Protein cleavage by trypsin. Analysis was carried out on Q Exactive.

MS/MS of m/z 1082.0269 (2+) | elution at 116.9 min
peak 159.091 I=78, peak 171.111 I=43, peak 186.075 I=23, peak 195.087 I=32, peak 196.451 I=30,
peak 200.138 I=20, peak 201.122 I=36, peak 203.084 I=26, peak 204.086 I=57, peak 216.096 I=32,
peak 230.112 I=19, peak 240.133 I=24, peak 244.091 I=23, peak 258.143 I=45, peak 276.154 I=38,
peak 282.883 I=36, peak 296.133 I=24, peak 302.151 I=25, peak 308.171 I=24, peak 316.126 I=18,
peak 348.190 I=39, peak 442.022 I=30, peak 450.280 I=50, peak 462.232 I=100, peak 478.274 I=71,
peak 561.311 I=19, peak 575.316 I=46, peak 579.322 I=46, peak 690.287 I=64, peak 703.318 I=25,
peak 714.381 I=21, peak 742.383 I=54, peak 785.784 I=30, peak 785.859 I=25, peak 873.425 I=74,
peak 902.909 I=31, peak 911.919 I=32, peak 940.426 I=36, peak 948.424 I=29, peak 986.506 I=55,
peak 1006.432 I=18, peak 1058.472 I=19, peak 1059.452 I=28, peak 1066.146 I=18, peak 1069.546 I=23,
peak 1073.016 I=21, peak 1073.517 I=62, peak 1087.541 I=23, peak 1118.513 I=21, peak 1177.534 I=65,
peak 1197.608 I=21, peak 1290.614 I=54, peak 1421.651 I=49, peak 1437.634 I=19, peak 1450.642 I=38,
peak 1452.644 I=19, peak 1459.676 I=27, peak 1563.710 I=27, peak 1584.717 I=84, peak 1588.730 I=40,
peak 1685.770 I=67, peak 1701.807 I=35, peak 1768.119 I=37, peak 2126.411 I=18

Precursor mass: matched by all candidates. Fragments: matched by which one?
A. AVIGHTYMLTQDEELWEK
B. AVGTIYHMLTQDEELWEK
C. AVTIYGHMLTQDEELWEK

Answer: A
Matched b and y ions: 20 for A, 15 for B and 15 for C.

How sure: firm
Identified fragments:
462.232: y(3)
1584.717: y(12)
159.091: imm. W
873.425: b(8)
478.274: b(5)
1685.770: y(13)
1177.534: y(9)
986.506: b(9)
1290.614: y(10)
742.383: b(7)
450.280: a(5)
1421.651: y(11)
575.316: y(4)
579.322: b(6)
258.143: y(2)-H2O
171.111: b(2)
1588.730: b(14)
276.154: y(2)
940.426: y(15) 2+
1701.807: b(15)
195.087: internal GH
216.096: internal QD-CO
911.919: y(14) 2+
902.909: y(14)-H2O 2+
948.424: y(7)
1059.452: y(8)-NH3
1459.676: b(13)
785.859: b(14)-H2O 2+
308.171: internal IGH
296.133: internal GHT
1069.546: b(10)-H2O
244.091: internal QD
1197.608: b(11)-H2O
1073.016: prec-H2O 2+
230.112: internal TQ
1058.472: y(8)-H2O
561.311: b(6)-H2O
316.126: internal WE